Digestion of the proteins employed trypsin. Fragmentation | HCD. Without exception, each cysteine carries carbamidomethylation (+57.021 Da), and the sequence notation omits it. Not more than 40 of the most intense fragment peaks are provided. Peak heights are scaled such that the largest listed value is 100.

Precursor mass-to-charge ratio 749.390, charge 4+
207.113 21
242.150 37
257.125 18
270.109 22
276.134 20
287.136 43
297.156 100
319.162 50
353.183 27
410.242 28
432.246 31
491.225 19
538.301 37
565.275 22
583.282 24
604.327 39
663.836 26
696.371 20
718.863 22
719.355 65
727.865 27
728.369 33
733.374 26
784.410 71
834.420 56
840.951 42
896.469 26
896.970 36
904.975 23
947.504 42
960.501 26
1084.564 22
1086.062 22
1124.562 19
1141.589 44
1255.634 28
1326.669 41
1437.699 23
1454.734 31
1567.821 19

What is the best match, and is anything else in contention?
NATPAQLQSFQQLIQANGHLTETALDGK
ID confidence: confident

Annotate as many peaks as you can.
internal PAQ = 297.156; y15 2+ = 784.410; y14-NH3 2+ = 719.355; y8 = 834.420; y3 = 319.162; y11 = 1141.589; b3 = 287.136; y9 = 947.504; y16 2+ = 840.951; y13 = 1326.669; y6 = 604.327; internal PAQLQ = 538.301; internal QL = 242.150; y17-NH3 2+ iso1 = 896.970; y14 2+ iso1 = 728.369; y14 = 1454.734; y4 = 432.246; internal PAQL = 410.242; y12 = 1255.634; y14 2+ = 727.865; y17-NH3 2+ = 896.469; y18-NH3 2+ = 960.501; y7 = 733.374; y13 2+ = 663.836; b6 = 583.282; y14-NH3 = 1437.699; y17 2+ = 904.975; y20 2+ = 1086.062; b6-H2O = 565.275; b3-NH3 = 270.109; y14-H2O 2+ = 718.863; y10 = 1084.564; internal FQ = 276.134; b7 = 696.371; y15 = 1567.821; internal QSFQ = 491.225; y11-NH3 = 1124.562; internal QQ = 257.125

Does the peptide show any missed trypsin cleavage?
None.

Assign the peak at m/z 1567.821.
m/z: 1567.821 | Ion: y15 | Description: the last 15 residues (IQANGHLTETALDGK), charge 1+

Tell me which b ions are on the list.
b3, b6 and b7.

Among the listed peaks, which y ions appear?
y3, y4, y6, y7, y8, y9, y10, y11, y12, y13, y14, y15, y16, y17 and y20.